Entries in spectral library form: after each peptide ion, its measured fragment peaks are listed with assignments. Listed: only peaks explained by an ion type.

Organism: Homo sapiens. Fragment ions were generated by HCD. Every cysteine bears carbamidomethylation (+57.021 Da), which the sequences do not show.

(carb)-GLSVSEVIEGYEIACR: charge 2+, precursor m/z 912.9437
159.113 4 int SV-CO
175.119 12 y1
187.108 8 int SV
213.159 4 int VI
214.119 21 b2
217.082 5 int SE
243.134 6 int IE
256.129 4 int SVS-H2O
274.140 4 int SVS
283.140 100 b3-H2O
301.150 27 b3
316.150 10 int VSE
318.123 6 y2-NH3
335.150 9 y2
342.202 5 int EVI
382.209 63 b4-H2O
389.160 7 y3-NH3
400.218 22 b4
406.186 16 y3
469.240 14 b5-H2O
479.178 4 int EGYE
487.251 5 b5
502.248 4 y4-NH3
519.272 19 y4
598.283 21 b6-H2O
616.297 6 b6
648.310 9 y5
715.367 5 b7
811.378 10 y6
868.398 57 y7
979.434 4 y8-H2O
997.442 41 y8
1110.526 51 y9
1209.594 28 y10
1338.640 16 y11
1425.668 50 y12
Chance of being right: 99%

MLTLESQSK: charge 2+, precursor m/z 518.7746
129.103 7 y1-H2O
130.087 2 y1-NH3
147.114 3 y1
187.145 16 int LT-CO
197.130 7 int LT-H2O
215.141 13 int LT
216.100 6 int SQ
216.135 4 y2-H2O
217.139 100 a2
234.146 11 y2
243.136 4 int LE
245.133 17 b2
303.132 2 int SQS
327.132 4 int ESQ-H2O
328.171 10 b3-H2O
344.192 6 y3-H2O
345.142 2 int ESQ
345.181 6 y3-NH3
346.182 9 b3
362.207 5 y3
431.224 4 y4-H2O
449.239 34 y4
560.272 14 y5-H2O
578.282 32 y5
673.355 1 y6-H2O
691.367 25 y6
774.407 6 y7-H2O
792.416 65 y7
887.490 6 y8-H2O
905.502 8 y8
Chance of being right: 99%

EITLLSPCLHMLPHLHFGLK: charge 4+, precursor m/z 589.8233
102.055 5 a1
110.072 11 imm(H)
120.081 6 imm(F)
129.102 4 y1-H2O
130.086 4 y1-NH3
133.043 6 imm(C(cam))
147.112 5 y1
199.181 10 int LL-CO
201.123 11 y5³⁺
215.139 100 a2
225.123 7 b2-H2O
227.175 7 int LL
243.133 13 b2
251.149 4 int LH
258.090 7 int PC
326.170 28 b3-H2O
328.221 4 int ITL
344.182 4 b3
382.190 4 int LHM
411.259 5 int LLSP
439.255 8 b4-H2O
464.284 6 y4
474.774 9 y8²⁺
508.232 5 int PCLH
567.302 35 y14³⁺
596.314 13 y15³⁺
596.646 22 y15³⁺ iso1
601.347 7 y5
639.273 5 int PCLHM
665.365 7 y11²⁺
714.427 7 y6
721.916 4 y12²⁺
722.413 4 y12²⁺ iso1
752.355 10 int PCLHML
801.922 6 y13²⁺
802.424 7 y13²⁺ iso1
850.449 27 y14²⁺
893.965 14 y15²⁺
948.542 17 y8
950.510 14 y16²⁺
1061.627 6 y9
1192.664 4 y10
Chance of being right: 99%